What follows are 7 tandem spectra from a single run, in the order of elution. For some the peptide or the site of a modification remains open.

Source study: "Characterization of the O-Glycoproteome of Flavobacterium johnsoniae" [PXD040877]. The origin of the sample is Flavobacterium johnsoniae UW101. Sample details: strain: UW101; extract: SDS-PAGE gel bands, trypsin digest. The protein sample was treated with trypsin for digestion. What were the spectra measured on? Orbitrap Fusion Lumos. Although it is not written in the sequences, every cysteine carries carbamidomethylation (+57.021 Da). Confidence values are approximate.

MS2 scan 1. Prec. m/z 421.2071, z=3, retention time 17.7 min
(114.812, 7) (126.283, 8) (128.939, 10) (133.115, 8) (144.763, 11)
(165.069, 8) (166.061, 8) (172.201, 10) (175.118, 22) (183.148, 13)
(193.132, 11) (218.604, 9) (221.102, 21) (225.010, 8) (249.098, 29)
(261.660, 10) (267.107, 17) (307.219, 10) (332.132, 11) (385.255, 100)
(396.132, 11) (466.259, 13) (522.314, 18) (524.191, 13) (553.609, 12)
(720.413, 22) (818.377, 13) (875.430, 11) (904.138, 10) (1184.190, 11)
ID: unidentified

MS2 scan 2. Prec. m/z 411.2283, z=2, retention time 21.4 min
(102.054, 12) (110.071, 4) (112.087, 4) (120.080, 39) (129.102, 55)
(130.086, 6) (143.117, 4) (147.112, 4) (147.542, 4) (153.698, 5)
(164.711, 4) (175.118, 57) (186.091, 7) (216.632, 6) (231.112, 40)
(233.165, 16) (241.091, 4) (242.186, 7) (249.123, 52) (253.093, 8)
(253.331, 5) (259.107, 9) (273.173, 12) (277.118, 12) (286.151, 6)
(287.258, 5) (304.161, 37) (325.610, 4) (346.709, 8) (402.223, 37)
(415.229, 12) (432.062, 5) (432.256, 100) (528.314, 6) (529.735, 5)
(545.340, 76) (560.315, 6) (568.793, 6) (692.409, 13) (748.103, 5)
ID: unidentified

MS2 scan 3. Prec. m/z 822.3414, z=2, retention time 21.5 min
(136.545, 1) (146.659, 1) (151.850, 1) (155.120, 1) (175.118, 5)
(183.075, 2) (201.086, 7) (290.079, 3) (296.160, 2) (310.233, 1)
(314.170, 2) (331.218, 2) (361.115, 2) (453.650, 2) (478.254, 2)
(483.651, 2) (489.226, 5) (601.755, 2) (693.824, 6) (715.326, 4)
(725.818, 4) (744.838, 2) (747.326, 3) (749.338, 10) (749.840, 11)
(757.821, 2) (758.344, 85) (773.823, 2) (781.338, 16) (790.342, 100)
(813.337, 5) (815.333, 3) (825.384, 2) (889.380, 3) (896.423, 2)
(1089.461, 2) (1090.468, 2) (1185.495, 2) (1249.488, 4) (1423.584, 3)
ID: EAICEAM[Oxidation]SEEM[Oxidation]RR [90%]
Error: -4.1 ppm
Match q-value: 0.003
Protein: Transketolase, central region (Fjoh_1475, A5FJW2)
Matched peaks:
(136.545, 1)[unknown] (146.659, 1)[unknown] (151.850, 1)[unknown] (155.120, 1)[unknown] (175.118, 5)[y1]
(183.075, 2)[b2-H2O] (201.086, 7)[b2] (290.079, 3)[unknown] (296.160, 2)[b3-H2O] (310.233, 1)[unknown]
(314.170, 2)[b3] (331.218, 2)[y2] (361.115, 2)[unknown] (453.650, 2)[unknown] (478.254, 2)[y3]
(483.651, 2)[unknown] (489.226, 5)[unknown] (601.755, 2)[unknown] (693.824, 6)[unknown] (715.326, 4)[unknown]
(725.818, 4)[y12-CH4SO(2+)] (744.838, 2)[unknown] (747.326, 3)[unknown] (749.338, 10)[unknown] (749.840, 11)[unknown]
(757.821, 2)[y12(2+)] (758.344, 85)[unknown] (773.823, 2)[unknown] (781.338, 16)[unknown] (790.342, 100)[prec-CH4SO(2+)]
(813.337, 5)[prec-H2O(2+)] (815.333, 3)[unknown] (825.384, 2)[unknown] (889.380, 3)[unknown] (896.423, 2)[unknown]
(1089.461, 2)[unknown] (1090.468, 2)[unknown] (1185.495, 2)[unknown] (1249.488, 4)[unknown] (1423.584, 3)[unknown]

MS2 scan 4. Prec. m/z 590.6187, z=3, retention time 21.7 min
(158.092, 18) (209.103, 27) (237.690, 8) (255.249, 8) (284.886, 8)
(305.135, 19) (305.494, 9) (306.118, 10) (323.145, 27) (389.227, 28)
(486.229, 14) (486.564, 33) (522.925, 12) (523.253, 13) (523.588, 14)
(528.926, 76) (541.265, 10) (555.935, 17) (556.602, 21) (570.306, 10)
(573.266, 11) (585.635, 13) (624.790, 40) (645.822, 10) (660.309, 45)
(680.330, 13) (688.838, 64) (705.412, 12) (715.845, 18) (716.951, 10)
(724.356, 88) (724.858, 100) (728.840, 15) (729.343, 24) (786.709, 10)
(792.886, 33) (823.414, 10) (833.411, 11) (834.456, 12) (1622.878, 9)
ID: NAHASYYADRFNGRK [90%]
Error: -2.9 ppm
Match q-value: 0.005
Protein: Probable endolytic peptidoglycan transglycosylase RlpA (rlpA, A5FM00)
Matched peaks:
(158.092, 18)[a2] (209.103, 27)[unknown] (237.690, 8)[unknown] (255.249, 8)[unknown] (284.886, 8)[unknown]
(305.135, 19)[b3-H2O] (305.494, 9)[unknown] (306.118, 10)[b3-NH3] (323.145, 27)[b3] (389.227, 28)[y6(2+)]
(486.229, 14)[unknown] (486.564, 33)[unknown] (522.925, 12)[unknown] (523.253, 13)[unknown] (523.588, 14)[unknown]
(528.926, 76)[y13(3+)] (541.265, 10)[unknown] (555.935, 17)[unknown] (556.602, 21)[unknown] (570.306, 10)[unknown]
(573.266, 11)[unknown] (585.635, 13)[unknown] (624.790, 40)[unknown] (645.822, 10)[unknown] (660.309, 45)[unknown]
(680.330, 13)[y11-NH3(2+)] (688.838, 64)[y11(2+)] (705.412, 12)[unknown] (715.845, 18)[y12-NH3(2+)] (716.951, 10)[unknown]
(724.356, 88)[y12(2+)] (724.858, 100)[y12(2+) isotope] (728.840, 15)[unknown] (729.343, 24)[unknown] (786.709, 10)[unknown]
(792.886, 33)[y13(2+)] (823.414, 10)[unknown] (833.411, 11)[unknown] (834.456, 12)[unknown] (1622.878, 9)[unknown]

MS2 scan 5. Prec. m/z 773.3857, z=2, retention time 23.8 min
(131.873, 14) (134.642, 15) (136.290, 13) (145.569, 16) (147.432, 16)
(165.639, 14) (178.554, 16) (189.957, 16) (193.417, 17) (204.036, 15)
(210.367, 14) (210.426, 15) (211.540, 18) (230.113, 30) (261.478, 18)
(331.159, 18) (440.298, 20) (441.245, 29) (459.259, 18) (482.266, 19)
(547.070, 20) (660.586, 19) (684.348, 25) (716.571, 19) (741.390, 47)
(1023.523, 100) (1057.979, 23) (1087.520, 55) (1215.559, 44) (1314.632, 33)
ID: SVSGKDVNNGELNGR [30%]
Matched peaks:
(131.873, 14)[unknown] (134.642, 15)[unknown] (136.290, 13)[unknown] (145.569, 16)[unknown] (147.432, 16)[unknown]
(165.639, 14)[unknown] (178.554, 16)[unknown] (189.957, 16)[unknown] (193.417, 17)[unknown] (204.036, 15)[unknown]
(210.367, 14)[unknown] (210.426, 15)[unknown] (211.540, 18)[unknown] (230.113, 30)[unknown] (261.478, 18)[unknown]
(331.159, 18)[b4] (440.298, 20)[unknown] (441.245, 29)[b5-H2O] (459.259, 18)[b5] (482.266, 19)[unknown]
(547.070, 20)[unknown] (660.586, 19)[unknown] (684.348, 25)[unknown] (716.571, 19)[unknown] (741.390, 47)[unknown]
(1023.523, 100)[unknown] (1057.979, 23)[unknown] (1087.520, 55)[b11] (1215.559, 44)[unknown] (1314.632, 33)[b13]

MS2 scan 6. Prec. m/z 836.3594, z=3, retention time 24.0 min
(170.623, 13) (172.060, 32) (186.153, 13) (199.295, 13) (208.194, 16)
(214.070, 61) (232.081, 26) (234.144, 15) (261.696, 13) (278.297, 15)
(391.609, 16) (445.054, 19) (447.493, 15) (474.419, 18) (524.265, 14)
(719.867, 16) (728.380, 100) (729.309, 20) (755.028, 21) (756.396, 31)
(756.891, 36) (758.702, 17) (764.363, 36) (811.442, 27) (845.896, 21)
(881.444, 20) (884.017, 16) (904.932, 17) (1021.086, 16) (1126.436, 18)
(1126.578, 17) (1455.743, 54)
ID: no reliable match

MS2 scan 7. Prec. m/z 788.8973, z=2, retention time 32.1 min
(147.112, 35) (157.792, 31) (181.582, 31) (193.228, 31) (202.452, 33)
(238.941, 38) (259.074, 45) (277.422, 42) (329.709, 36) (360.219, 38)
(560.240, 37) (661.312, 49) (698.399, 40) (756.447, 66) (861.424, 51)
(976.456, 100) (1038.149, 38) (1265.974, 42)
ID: IVQM[Oxidation]IDSLEAGGAEK [75%]
Matched peaks:
(147.112, 35)[y1] (157.792, 31)[unknown] (181.582, 31)[unknown] (193.228, 31)[unknown] (202.452, 33)[unknown]
(238.941, 38)[unknown] (259.074, 45)[unknown] (277.422, 42)[unknown] (329.709, 36)[unknown] (360.219, 38)[unknown]
(560.240, 37)[unknown] (661.312, 49)[y7] (698.399, 40)[unknown] (756.447, 66)[unknown] (861.424, 51)[y9]
(976.456, 100)[y10] (1038.149, 38)[unknown] (1265.974, 42)[unknown]